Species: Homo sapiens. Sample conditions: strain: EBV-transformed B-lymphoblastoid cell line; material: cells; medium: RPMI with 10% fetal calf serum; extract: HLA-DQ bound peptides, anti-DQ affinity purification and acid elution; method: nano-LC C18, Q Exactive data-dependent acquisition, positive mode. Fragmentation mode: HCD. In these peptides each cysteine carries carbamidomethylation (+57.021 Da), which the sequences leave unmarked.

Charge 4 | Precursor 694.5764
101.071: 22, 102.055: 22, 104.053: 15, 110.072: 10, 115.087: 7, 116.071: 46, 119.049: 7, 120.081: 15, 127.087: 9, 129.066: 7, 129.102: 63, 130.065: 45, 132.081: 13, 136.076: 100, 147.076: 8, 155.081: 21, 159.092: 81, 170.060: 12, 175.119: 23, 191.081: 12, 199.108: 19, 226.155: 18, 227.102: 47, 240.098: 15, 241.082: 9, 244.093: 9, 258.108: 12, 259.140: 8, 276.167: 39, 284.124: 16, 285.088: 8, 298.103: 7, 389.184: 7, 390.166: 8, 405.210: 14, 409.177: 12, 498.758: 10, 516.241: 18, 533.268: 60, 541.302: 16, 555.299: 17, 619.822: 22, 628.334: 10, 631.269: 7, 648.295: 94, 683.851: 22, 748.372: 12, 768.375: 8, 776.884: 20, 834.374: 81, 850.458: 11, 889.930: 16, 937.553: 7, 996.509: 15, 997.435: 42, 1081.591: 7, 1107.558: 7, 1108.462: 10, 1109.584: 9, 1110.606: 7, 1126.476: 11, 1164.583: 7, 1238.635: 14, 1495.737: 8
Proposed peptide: KMEPRAPWIEQEGPEYWDQETR, probability 99%
Mods: none
Order not fixed by the main ion series: K1-E3, P4-W8
Explained peaks: 175.119 [y1], 276.167 [y2], 405.210 [y3], 533.268 [y4], 648.295 [y5], 834.374 [y6], 997.435 [y7], 1126.476 [y8], 389.184 [b3], 996.509 [b8], 498.758 [b8++], 1109.584 [b9], 555.299 [b9++], 1238.635 [b10], 619.822 [b10++], 683.851 [b11++], 1495.737 [b12], 748.372 [b12++], 776.884 [b13++], 889.930 [b15++], 259.140 [y2-NH3], 516.241 [y4-NH3], 631.269 [y5-NH3], 409.177 [y6-NH3++], 1108.462 [y8-H2O], 768.375 [b13-NH3++], 1081.591 [a9], 127.087 [internal GP-CO], 155.081 [internal GP], 199.108 [internal EP-CO], 227.102 [internal EP], 240.098 [internal EQ-H2O], 244.093 [internal DQ], 258.108 [internal EQ], 284.124 [internal EGP], 390.166 [internal PEY], 101.071 [imm. Q], 102.055 [imm. E], 104.053 [imm. M], 136.076 [imm. Y], 159.092 [imm. W]